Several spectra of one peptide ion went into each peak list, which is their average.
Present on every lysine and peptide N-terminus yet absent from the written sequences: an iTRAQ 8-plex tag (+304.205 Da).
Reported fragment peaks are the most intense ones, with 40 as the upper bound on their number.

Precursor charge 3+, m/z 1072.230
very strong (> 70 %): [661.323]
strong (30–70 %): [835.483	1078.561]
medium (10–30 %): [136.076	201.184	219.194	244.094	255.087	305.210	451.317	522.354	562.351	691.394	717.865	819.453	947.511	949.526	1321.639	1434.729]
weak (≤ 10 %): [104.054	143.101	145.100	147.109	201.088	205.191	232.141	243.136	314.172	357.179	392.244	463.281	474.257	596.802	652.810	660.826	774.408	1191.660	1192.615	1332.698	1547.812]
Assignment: SAVEQQMNELLAEYLLENPTDAK (prob. 99%)
PTMs: only the fixed ones
Chemical formula: C126[13C]14H228N34[15N]2O47S
Matched intensity: 59%
Source protein: DNA gyrase subunit B (gyrB, P0AES6)
Protein positions: 347-369
Protein's organism: Escherichia coli
Order taken from the database: A12-L15, L16-E17, P19-D21
Peak labels:
ion	m/z
imm M	104.054
imm Y	136.076
AE internal	201.088
EL internal	243.136
NE internal	244.094
tag ion	305.210
LAE internal	314.172
VEQ internal	357.179
b1	392.244
y1	451.317
b2	463.281
y2	522.354
b3	562.351
b4	691.394
b5	819.453
y5	835.483
b6	947.511
y6	949.526
b7	1078.561
y8	1191.660
b8	1192.615
b9	1321.639
b10	1434.729
b11	1547.812

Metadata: Material from Escherichia coli was analysed. MS2 fragmentation method: HCD.